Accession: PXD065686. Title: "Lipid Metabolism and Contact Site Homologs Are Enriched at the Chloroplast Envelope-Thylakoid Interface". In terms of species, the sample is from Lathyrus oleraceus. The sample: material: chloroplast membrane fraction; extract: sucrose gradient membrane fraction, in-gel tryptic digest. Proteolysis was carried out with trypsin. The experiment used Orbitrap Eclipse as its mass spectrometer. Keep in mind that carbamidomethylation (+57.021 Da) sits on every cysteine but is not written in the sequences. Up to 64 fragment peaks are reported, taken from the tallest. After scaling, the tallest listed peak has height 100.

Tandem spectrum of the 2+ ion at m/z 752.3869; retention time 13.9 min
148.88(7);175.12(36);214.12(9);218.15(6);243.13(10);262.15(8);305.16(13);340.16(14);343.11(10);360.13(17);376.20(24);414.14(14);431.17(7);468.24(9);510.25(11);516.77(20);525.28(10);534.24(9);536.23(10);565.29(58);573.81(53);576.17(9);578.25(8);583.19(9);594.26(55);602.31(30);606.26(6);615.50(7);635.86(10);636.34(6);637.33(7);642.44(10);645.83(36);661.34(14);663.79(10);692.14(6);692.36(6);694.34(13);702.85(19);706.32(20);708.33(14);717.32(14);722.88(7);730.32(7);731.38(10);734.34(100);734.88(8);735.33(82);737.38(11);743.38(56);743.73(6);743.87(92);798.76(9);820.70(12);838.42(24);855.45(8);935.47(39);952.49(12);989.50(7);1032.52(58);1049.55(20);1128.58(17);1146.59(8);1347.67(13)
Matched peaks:
- y1, 175.12
- b2, 214.12
- y2, 262.15
- b4-H2O, 340.16
- y3, 376.20
- y8-NH3++, 468.24
- y9-NH3++, 516.77
- y9++, 525.28
- y10-NH3++, 565.29
- y10++, 573.81
- y11++, 602.31
- y12-NH3++, 637.33
- y12++, 645.83
- y5, 661.34
- y13-NH3++, 694.34
- y13++, 702.85
- parent-H2O++, 743.38
- parent-NH3++, 743.87
- y7-NH3, 838.42
- y7, 855.45
- y8-NH3, 935.47
- y8, 952.49
- y9-NH3, 1032.52
- y9, 1049.55
- b11, 1128.58
- y10, 1146.59
Putative peptide: VNSGPPPPPRENSR 0.99
Error: +0.2 ppm; Matched intensity: 55%; Protein match: RNA-binding protein cp29b (KIW84_061957, A0A9D4W3X4); Taxon: Pisum sativum; Order not shown by the fragments: R10-E11